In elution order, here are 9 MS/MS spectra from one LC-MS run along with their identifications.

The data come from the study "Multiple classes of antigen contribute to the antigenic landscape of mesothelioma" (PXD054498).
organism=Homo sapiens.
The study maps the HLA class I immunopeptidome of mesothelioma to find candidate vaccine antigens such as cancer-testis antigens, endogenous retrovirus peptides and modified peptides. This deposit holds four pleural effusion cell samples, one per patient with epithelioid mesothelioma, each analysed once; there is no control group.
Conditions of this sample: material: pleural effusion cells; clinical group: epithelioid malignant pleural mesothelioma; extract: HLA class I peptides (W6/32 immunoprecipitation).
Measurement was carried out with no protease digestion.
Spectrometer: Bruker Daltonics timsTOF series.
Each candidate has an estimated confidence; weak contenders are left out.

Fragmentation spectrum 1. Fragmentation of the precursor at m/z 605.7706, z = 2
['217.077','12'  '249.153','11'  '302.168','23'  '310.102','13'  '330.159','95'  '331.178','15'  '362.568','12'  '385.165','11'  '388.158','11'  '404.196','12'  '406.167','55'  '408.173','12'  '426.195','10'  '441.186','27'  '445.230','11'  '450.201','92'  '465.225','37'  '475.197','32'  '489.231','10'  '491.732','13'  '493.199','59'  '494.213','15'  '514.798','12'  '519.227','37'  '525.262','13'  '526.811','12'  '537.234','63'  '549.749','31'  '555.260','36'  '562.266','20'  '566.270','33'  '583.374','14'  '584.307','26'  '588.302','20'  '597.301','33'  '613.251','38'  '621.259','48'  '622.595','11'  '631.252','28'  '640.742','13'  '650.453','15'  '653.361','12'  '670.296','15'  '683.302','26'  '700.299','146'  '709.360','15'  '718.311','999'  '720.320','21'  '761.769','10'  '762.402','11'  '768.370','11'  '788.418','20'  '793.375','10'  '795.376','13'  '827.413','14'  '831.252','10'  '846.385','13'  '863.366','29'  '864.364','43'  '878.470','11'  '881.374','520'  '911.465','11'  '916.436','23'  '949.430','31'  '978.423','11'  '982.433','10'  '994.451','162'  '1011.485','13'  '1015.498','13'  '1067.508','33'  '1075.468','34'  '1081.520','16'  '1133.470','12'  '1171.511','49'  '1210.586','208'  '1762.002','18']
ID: SEIYPQSHSY [firm, 99%]
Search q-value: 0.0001; Stretches of unproven order: H8-Y10
What each peak is: b2 at 217.077, a3 at 302.168, b3 at 330.159, y3-H2O at 388.158, y3 at 406.167, y7^2+ at 441.186, int. PQSH at 450.201, y4-H2O at 475.197, y8-NH3^2+ at 489.231, y4 at 493.199, int. PQSHS at 537.234, y9^2+ at 562.266, y5 at 621.259, y6-H2O at 700.299, y6 at 718.311, y7-H2O at 863.366, y7-NH3 at 864.364, y7 at 881.374, y8 at 994.451

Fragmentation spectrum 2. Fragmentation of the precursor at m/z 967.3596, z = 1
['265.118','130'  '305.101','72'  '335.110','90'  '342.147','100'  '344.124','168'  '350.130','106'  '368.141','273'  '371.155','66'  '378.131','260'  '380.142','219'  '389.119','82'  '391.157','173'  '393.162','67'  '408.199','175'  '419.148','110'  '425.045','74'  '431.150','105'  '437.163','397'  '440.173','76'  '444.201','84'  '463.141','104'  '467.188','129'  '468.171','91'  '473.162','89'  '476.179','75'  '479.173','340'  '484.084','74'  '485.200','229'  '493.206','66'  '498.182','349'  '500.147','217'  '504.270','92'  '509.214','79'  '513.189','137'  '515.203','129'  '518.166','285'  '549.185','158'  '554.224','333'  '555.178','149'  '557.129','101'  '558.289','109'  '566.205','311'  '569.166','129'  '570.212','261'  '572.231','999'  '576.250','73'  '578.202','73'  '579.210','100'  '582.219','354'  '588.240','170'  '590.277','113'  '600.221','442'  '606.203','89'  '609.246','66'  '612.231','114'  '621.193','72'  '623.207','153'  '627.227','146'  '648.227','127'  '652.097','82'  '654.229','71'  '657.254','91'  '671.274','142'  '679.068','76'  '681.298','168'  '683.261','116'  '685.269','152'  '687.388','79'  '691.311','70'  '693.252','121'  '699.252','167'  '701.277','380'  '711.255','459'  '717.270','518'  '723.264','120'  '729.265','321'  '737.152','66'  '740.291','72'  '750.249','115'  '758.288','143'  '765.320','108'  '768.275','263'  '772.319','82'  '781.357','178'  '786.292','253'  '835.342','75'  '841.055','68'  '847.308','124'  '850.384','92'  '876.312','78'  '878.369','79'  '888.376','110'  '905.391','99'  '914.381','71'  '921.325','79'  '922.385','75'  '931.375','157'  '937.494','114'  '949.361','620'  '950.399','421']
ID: SYEGYEGY [firm, 99%]
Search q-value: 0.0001; Stretches of unproven order: S1-Y2
What each peak is: y3-H2O at 350.130, y3 at 368.141, b3 at 380.142, b4-H2O at 419.148, b4 at 437.163, int. EGYE at 479.173, y4-H2O at 513.189, y5-H2O at 570.212, a5 at 572.231, b5-H2O at 582.219, y5 at 588.240, b5 at 600.221, y6-H2O at 699.252, a6 at 701.277, b6-H2O at 711.255, y6 at 717.270, b6 at 729.265, a7 at 758.288, b7-H2O at 768.275, b7 at 786.292, prec-H2O at 949.361

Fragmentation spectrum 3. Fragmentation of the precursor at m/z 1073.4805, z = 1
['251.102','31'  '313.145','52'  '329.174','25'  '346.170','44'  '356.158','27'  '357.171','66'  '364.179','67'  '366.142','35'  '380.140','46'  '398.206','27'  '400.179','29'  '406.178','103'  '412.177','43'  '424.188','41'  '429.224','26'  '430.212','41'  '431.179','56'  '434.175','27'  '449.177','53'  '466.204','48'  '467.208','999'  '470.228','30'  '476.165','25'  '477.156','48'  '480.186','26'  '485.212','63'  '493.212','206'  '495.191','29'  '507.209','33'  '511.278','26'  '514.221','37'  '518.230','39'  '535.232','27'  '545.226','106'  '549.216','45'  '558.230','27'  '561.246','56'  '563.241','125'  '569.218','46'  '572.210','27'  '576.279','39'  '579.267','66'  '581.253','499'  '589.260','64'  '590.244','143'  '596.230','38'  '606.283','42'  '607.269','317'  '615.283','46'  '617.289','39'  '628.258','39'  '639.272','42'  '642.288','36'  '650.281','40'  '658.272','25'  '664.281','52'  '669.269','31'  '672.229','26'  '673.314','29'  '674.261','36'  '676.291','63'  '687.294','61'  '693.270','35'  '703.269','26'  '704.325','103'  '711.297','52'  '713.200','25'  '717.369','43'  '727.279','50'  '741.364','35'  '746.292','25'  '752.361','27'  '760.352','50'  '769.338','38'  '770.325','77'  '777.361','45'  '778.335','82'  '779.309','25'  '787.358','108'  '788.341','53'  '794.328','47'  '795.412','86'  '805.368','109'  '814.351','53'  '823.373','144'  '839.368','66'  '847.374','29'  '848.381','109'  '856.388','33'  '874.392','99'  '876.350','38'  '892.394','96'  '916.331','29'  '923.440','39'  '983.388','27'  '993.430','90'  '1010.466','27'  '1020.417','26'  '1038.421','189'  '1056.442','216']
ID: SYLENPTSY [firm, 99%]
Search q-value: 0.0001; Stretches of unproven order: S1-Y2
What each peak is: b2 at 251.102, int. NPT at 313.145, int. LEN at 357.171, b3 at 364.179, int. NPTS at 400.179, y4 at 467.208, y5-H2O at 563.241, a5 at 579.267, y5 at 581.253, b5-H2O at 589.260, b5-NH3 at 590.244, b5 at 607.269, b6-NH3 at 687.294, y6-NH3 at 693.270, b6 at 704.325, a7 at 777.361, b7-H2O at 787.358, b7-NH3 at 788.341, b7 at 805.368, y7 at 823.373, b8-H2O at 874.392, b8 at 892.394, prec-NH3 at 1056.442

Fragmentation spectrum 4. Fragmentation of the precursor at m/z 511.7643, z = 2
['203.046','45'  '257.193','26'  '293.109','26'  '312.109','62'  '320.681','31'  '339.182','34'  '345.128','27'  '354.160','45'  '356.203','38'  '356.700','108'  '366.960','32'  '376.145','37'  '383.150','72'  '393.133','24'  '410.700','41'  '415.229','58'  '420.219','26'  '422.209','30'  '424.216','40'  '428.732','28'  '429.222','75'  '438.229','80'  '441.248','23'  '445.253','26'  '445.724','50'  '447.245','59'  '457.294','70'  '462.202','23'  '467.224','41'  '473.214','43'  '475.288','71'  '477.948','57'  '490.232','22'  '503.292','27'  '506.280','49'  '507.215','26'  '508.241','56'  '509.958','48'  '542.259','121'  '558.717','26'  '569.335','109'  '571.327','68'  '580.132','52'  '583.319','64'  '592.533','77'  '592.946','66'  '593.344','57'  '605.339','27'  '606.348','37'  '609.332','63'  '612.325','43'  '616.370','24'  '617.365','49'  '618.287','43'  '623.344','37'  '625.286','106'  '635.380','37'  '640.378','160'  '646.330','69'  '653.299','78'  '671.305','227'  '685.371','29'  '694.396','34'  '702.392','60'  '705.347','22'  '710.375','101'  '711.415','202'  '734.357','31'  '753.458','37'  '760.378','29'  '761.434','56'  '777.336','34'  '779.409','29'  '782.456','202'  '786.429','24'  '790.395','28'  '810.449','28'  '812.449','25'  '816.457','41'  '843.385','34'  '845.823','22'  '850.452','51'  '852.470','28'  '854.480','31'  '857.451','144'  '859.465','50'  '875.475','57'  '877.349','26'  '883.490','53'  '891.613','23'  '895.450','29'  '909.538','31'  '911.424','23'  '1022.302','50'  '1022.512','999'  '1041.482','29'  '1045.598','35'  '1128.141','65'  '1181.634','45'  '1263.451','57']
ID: (pyro)-QEAAAKKFF [firm, 99%]
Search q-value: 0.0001; Stretches of unproven order: Q1-E2
What each peak is: b3 at 312.109, y5^2+ at 320.681, y6^2+ at 356.203, b4 at 383.150, b8-H2O^2+ at 420.219, y3-NH3 at 424.216, b8^2+ at 429.222, y3 at 441.248, y8-H2O^2+ at 447.245, y4 at 569.335, y5-NH3 at 623.344, y5 at 640.378, y6-NH3 at 694.396, b7 at 710.375, y6 at 711.415, y7 at 782.456, b8 at 857.451, prec at 1022.512

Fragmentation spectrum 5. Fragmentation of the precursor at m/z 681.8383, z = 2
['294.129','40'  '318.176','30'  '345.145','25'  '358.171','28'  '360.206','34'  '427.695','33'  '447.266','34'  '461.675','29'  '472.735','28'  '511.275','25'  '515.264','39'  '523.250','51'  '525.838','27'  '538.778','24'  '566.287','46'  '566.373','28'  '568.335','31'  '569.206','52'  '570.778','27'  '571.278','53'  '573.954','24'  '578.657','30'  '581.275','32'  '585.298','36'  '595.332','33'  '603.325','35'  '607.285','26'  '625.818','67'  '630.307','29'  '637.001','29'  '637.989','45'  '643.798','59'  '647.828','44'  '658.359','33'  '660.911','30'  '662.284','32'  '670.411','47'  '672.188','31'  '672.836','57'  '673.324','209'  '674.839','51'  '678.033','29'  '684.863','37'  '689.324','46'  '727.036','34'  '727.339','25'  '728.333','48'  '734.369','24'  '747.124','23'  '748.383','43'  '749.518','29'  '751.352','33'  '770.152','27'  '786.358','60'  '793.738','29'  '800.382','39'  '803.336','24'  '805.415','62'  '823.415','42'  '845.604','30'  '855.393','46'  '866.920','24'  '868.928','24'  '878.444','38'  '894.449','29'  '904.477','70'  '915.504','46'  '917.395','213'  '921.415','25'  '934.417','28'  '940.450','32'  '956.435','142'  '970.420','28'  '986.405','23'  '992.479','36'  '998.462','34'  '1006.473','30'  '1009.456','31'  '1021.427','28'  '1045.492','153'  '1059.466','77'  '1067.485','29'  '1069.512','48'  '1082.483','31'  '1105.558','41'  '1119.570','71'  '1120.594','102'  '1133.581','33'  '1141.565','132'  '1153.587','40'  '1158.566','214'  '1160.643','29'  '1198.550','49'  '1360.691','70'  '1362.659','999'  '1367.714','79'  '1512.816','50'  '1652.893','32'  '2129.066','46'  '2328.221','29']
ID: NEGEKEVMKLW [firm, 99%]
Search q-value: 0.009; Stretches of unproven order: N1-E2, G3-K5, E6-V7
What each peak is: y2 at 318.176, b9^2+ at 523.250, b10-H2O^2+ at 570.778, b10-NH3^2+ at 571.278, prec-H2O^2+ at 672.836, prec-NH3^2+ at 673.324, b7 at 786.358, y6 at 805.415, y7-H2O at 915.504, b8 at 917.395, b9 at 1045.492, y9 at 1119.570, b10-NH3 at 1141.565, b10 at 1158.566, prec at 1362.659

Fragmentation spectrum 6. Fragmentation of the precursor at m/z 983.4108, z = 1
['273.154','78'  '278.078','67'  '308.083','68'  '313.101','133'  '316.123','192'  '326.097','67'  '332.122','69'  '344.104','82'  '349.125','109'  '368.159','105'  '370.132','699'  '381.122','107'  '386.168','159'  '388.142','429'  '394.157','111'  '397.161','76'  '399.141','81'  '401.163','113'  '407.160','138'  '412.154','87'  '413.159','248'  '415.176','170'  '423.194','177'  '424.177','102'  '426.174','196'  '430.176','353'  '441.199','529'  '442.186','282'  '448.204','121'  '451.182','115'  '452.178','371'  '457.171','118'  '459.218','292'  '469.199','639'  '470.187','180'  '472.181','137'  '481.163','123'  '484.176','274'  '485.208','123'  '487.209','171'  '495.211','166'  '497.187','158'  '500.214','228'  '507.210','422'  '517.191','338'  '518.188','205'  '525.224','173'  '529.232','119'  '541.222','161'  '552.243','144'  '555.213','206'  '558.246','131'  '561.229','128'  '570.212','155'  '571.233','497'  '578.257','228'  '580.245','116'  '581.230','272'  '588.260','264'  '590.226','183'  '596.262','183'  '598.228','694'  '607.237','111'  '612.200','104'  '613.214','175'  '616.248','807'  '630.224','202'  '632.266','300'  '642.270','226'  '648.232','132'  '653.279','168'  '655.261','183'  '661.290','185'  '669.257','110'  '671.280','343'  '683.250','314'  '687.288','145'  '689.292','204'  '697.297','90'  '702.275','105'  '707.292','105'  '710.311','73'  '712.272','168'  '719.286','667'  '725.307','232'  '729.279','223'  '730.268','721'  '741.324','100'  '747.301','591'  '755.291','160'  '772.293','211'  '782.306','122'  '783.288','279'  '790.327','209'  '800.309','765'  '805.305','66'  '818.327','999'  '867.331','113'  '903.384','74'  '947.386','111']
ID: GENSVEMAF [firm, 99%]
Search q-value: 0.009; Stretches of unproven order: G1-S4
What each peak is: int. EMA at 332.122, y3 at 368.159, b4-H2O at 370.132, b4 at 388.142, a5 at 459.218, b5-H2O at 469.199, b5-NH3 at 470.187, b5 at 487.209, y5-H2O at 578.257, a6 at 588.260, y5 at 596.262, b6-H2O at 598.228, b6 at 616.248, a7 at 719.286, b7-H2O at 729.279, b7-NH3 at 730.268, b7 at 747.301, a8 at 790.327, b8-H2O at 800.309, b8 at 818.327

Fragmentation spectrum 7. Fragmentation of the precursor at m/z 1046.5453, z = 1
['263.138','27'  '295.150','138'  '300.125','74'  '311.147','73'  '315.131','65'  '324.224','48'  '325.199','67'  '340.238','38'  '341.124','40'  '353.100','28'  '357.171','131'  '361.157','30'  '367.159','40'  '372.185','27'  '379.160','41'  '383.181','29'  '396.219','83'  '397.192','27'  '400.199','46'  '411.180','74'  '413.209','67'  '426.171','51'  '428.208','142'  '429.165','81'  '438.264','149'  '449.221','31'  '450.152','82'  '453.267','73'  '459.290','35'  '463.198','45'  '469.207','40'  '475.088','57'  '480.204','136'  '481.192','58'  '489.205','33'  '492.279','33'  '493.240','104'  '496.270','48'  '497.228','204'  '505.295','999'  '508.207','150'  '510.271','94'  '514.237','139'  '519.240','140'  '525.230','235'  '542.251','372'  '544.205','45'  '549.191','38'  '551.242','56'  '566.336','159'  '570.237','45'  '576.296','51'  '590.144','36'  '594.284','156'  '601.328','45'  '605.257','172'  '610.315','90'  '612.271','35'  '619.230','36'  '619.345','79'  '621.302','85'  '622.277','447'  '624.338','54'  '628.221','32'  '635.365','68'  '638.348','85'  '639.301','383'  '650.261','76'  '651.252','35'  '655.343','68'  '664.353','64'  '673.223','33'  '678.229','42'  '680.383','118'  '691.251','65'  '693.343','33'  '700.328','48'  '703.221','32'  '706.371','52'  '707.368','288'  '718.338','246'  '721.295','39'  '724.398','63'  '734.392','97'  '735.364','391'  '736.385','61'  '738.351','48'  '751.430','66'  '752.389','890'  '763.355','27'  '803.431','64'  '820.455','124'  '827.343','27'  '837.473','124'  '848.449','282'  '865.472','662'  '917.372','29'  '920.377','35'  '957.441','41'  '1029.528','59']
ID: LENANPLIY [firm, 99%]
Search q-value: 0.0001; Stretches of unproven order: L1-N3
What each peak is: int. NAN at 300.125, int. ENA at 315.131, int. PLI at 324.224, b3 at 357.171, int. ANPL at 396.219, b4-NH3 at 411.180, b4 at 428.208, int. ENAN at 429.165, int. NPLI at 438.264, y4 at 505.295, b5-NH3 at 525.230, b5 at 542.251, y5 at 619.345, b6-H2O at 621.302, b6-NH3 at 622.277, b6 at 639.301, a7 at 724.398, b7-NH3 at 735.364, b7 at 752.389, a8 at 837.473, b8-NH3 at 848.449, b8 at 865.472, prec-NH3 at 1029.528

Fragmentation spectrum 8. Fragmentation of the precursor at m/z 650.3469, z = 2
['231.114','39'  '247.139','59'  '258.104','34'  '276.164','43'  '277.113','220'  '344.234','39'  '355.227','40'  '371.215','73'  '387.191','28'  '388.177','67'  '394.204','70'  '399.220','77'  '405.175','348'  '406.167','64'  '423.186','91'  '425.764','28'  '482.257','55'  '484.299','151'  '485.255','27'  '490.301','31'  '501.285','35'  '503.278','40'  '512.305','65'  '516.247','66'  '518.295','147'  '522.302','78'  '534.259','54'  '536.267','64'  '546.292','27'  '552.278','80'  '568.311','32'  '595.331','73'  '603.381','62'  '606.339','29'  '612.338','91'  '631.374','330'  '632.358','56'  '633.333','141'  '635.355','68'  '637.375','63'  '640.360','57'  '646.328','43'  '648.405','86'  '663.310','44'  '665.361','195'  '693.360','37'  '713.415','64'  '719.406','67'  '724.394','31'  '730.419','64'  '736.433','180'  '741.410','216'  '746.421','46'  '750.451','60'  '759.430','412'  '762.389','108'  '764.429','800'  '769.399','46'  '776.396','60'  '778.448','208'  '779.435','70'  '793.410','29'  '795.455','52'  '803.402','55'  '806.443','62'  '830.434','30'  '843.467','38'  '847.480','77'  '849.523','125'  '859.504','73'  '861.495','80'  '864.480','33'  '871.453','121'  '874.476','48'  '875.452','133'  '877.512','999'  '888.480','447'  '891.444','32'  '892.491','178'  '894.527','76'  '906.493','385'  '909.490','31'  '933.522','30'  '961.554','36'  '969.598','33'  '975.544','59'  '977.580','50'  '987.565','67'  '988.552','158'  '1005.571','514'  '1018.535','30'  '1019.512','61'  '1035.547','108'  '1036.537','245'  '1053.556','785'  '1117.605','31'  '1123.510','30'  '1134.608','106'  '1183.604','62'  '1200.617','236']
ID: VFFKELIQEF [firm, 99%]
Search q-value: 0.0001; Stretches of unproven order: E5-L6
What each peak is: b2 at 247.139, int. QE at 258.104, int. FK at 276.164, y2-H2O at 277.113, int. LIQ at 355.227, b3 at 394.204, y3-H2O at 405.175, y3 at 423.186, int. FKEL at 518.295, b4 at 522.302, y4 at 536.267, int. FFKE at 552.278, b5-H2O at 633.333, a6 at 736.433, b6-H2O at 746.421, b6 at 764.429, a7 at 849.523, b7-H2O at 859.504, b7 at 877.512, y7-H2O at 888.480, y7 at 906.493, a8 at 977.580, b8-H2O at 987.565, b8-NH3 at 988.552, b8 at 1005.571, y8-H2O at 1035.547, y8-NH3 at 1036.537, y8 at 1053.556, b9 at 1134.608, y9-NH3 at 1183.604, y9 at 1200.617

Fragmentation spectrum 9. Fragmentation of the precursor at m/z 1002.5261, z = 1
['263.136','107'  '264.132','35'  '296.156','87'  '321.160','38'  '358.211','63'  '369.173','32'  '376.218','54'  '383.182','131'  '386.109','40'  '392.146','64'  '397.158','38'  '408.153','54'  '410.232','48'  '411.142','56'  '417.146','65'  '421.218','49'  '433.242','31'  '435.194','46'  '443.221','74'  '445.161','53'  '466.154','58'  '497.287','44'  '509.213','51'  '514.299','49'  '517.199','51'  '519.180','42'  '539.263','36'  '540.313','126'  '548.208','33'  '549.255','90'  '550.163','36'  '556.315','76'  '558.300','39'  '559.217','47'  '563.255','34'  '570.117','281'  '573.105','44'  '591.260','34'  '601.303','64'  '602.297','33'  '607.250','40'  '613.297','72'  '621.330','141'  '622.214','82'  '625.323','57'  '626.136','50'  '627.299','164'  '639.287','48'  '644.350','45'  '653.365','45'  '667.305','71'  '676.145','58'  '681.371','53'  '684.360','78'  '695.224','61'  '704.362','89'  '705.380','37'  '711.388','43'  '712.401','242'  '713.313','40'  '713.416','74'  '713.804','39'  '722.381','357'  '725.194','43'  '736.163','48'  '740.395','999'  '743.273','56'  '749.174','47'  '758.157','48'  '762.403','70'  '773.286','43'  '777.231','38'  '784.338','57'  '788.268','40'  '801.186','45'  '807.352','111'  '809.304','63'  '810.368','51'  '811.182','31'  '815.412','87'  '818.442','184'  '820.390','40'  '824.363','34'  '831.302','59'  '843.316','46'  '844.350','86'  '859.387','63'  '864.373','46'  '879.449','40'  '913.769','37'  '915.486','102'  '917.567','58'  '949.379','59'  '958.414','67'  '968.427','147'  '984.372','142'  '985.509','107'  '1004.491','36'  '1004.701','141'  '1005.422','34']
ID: SPPTPFLPF [firm, 99%]
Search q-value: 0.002; Stretches of unproven order: P3-T4, P5-F6, P8-F9
What each peak is: y2 at 263.136, int. PPT at 296.156, y3-H2O at 358.211, y3 at 376.218, b4 at 383.182, int. PTPF at 443.221, b6 at 627.299, int. PPTPFL at 653.365, a7 at 712.401, a7 iso1 at 713.416, b7-H2O at 722.381, b7 at 740.395, y7 at 818.442, y8 at 915.486, prec-NH3 at 985.509